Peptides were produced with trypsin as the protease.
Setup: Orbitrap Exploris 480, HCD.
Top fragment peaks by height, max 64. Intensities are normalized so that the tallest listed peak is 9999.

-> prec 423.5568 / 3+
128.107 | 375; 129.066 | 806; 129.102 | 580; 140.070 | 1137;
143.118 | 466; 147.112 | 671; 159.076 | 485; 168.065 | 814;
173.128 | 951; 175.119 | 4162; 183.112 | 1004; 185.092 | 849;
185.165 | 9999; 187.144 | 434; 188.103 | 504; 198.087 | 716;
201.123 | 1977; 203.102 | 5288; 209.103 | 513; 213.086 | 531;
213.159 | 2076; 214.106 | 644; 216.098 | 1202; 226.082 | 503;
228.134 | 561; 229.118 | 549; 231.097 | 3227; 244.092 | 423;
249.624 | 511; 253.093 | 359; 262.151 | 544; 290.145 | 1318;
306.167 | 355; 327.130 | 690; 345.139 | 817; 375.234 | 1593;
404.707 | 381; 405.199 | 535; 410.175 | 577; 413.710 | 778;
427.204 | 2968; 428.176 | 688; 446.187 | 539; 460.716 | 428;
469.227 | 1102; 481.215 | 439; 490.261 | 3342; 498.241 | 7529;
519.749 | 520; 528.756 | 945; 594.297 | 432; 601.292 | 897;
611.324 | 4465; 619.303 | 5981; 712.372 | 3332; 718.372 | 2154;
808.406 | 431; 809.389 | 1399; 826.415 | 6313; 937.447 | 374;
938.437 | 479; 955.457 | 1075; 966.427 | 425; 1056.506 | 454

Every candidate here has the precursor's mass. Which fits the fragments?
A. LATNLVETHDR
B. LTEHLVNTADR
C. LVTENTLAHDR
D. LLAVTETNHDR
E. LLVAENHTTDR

C: LVTENTLAHDR. The b and y ion matches total 5 for A, 3 for B, 16 for C, 5 for D and 3 for E.

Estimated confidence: secure, 99%
Ions assigned: a2 185.165, y4 498.241, y7 826.415, internal TE-CO 203.102, y5 611.324, y1 175.119, b9 2+ 490.261, y6 712.372, internal TE 231.097, y3 427.204, b2 213.159, internal VT 201.123, y7-NH3 809.389, y2 290.145, internal NT 216.098, y8-H2O 2+ 469.227, y8 955.457, internal VT-H2O 183.112, internal VT-CO 173.128, y9 2+ 528.756, internal TEN 345.139, y7 2+ 413.710, internal NT-H2O 198.087, internal TEN-H2O 327.130, y3 2+ 214.106, y3-NH3 410.175, internal TENT 446.187, y7-NH3 2+ 405.199, internal TE-H2O 213.086, y9-H2O 2+ 519.749, internal AH 209.103, y4 2+ 249.624, internal NT-CO 188.103, internal EN-H2O 226.082, y8-NH3 938.437, y9 1056.506, y4-NH3 481.215, y5-NH3 594.297, y7-H2O 808.406, internal EN 244.092, y7-H2O 2+ 404.707, y8-H2O 937.447, internal HD 253.093, y5 2+ 306.167